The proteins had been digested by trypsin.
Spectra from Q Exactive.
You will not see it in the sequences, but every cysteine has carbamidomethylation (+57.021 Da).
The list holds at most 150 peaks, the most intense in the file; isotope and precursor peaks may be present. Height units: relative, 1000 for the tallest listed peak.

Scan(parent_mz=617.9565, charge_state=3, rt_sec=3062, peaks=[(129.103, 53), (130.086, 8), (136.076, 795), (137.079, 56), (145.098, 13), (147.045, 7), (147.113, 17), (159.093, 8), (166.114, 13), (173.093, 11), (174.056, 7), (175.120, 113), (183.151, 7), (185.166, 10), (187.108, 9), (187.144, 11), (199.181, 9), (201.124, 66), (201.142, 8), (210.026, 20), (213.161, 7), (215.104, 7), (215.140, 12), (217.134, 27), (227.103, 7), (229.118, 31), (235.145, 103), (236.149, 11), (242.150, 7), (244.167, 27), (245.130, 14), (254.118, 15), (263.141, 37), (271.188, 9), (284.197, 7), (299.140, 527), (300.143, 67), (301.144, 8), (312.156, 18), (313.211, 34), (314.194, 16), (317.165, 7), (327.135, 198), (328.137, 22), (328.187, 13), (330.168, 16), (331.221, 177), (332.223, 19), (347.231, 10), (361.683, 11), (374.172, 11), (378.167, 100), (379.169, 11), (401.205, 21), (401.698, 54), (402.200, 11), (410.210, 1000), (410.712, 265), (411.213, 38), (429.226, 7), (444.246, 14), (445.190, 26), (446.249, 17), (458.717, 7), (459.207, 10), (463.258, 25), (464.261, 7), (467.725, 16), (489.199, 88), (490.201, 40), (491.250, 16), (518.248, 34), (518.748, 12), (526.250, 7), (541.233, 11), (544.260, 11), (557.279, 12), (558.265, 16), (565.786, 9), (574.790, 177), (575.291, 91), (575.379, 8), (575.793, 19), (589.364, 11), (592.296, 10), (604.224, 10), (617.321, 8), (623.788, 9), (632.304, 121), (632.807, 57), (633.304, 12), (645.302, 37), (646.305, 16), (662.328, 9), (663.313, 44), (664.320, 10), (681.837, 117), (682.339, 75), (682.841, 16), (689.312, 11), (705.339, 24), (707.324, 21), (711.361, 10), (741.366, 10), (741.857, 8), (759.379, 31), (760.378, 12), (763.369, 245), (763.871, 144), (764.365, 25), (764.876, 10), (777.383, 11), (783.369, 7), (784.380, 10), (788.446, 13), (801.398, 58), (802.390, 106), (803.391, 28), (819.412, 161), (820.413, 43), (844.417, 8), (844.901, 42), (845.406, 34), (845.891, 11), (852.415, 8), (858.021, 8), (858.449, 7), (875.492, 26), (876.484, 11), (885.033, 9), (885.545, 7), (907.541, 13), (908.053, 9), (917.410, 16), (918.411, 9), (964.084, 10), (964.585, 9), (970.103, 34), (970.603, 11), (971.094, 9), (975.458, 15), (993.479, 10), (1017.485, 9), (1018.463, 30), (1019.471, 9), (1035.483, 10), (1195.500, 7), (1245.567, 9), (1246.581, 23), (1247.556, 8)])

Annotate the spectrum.
136.08,imm(Y)
137.08,imm(Y) M+1
166.11,y2 2+
175.12,y1
187.11,int VD-CO
187.14,int IT-CO
201.12,int DI-CO
215.10,int VD
215.14,int IT
217.13,int PF-CO
229.12,int DI
235.15,int YV-CO
236.15,int YV-CO M+1
245.13,int PF
263.14,int YV
299.14,a2
300.14,a2 M+1
301.14,a2 M+2
312.16,int DIT-H2O
313.21,y2-H2O
314.19,y2-NH3
327.14,b2
328.14,b2 M+1
328.19,int VDI
330.17,int DIT
331.22,y2
332.22,y2 M+1
361.68,y5 2+
374.17,int PFE
378.17,int YVD
379.17,int YVD M+1
401.21,y6-H2O 2+
401.70,y6-NH3 2+
402.20,y6-NH3 2+ M+1
410.21,y6 2+
410.71,y6 2+ M+1
411.21,y6 2+ M+2
429.23,y3-NH3
446.25,y3
458.72,y7-H2O 2+
459.21,y7-NH3 2+
467.73,y7 2+
489.20,int DPFE
490.20,int DPFE M+1
491.25,int YVDI
518.25,y8 2+
518.75,y8 2+ M+1
541.23,int YYVD
557.28,y4-H2O
558.27,y4-NH3
565.79,y9-H2O 2+
574.79,y9 2+
575.29,y9 2+ M+1
575.79,y9 2+ M+2
623.79,y10-NH3 2+
632.30,y10 2+
632.81,y10 2+ M+1
633.30,y10 2+ M+2
645.30,int PFEDR
646.31,int PFEDR M+1
681.84,y11 2+
682.34,y11 2+ M+1
682.84,y11 2+ M+2
705.34,y5-NH3
763.37,y12 2+
763.87,y12 2+ M+1
801.40,y6-H2O
802.39,y6-NH3
803.39,y6-NH3 M+1
819.41,y6
820.41,y6 M+1
844.90,y13 2+
845.41,y13 2+ M+1
917.41,y7-NH3
918.41,y7-NH3 M+1
1017.49,y8-H2O
1018.46,y8-NH3
1019.47,y8-NH3 M+1
1035.48,y8
1246.58,y10-NH3

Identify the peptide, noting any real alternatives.
YYYVDITDPFEDRR, probability 0.99

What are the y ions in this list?
y1, y2, y3, y5, y6, y7, y8, y9, y10, y11, y12 and y13.